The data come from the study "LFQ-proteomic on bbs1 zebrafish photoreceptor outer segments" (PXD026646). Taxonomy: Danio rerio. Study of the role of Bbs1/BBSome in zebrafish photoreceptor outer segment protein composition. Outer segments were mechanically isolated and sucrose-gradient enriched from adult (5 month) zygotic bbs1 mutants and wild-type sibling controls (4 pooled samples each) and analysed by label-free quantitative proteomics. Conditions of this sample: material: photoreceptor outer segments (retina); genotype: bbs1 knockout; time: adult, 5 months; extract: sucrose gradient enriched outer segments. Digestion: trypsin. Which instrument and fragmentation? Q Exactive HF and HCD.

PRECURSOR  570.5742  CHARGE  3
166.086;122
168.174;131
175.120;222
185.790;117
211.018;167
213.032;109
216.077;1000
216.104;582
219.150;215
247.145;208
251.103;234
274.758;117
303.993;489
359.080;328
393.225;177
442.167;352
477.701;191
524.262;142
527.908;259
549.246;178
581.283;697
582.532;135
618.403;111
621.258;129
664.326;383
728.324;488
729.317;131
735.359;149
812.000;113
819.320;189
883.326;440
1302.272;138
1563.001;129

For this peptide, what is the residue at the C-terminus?
Arginine, symbol R.

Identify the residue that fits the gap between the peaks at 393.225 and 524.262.
The difference is 131.037, which corresponds to methionine (M), residue mass 131.040.

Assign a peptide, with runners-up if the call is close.
YGREDM[+15.9949]DVM[+15.9949]GMAFR 99%

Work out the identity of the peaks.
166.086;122 ?
168.174;131 ?
175.120;222 y1
185.790;117 ?
211.018;167 ?
213.032;109 ?
216.077;1000 ?
216.104;582 ?
219.150;215 ?
247.145;208 ?
251.103;234 ?
274.758;117 ?
303.993;489 ?
359.080;328 ?
393.225;177 y3
442.167;352 b7^2
477.701;191 ?
524.262;142 y4
527.908;259 ?
549.246;178 precursor-CH4SO^3
581.283;697 y5
582.532;135 ?
618.403;111 ?
621.258;129 b5
664.326;383 y6-CH4SO
728.324;488 y6
729.317;131 ?
735.359;149 ?
812.000;113 ?
819.320;189 ?
883.326;440 b7
1302.272;138 ?
1563.001;129 ?

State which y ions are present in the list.
y1, y3, y4, y5 and y6.

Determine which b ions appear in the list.
b5 and b7.

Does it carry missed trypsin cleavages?
The enzyme failed to cut after R3, giving a count of 1.

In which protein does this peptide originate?
S-arrestin (sagb, Q4V8R0), residues 62 to 75.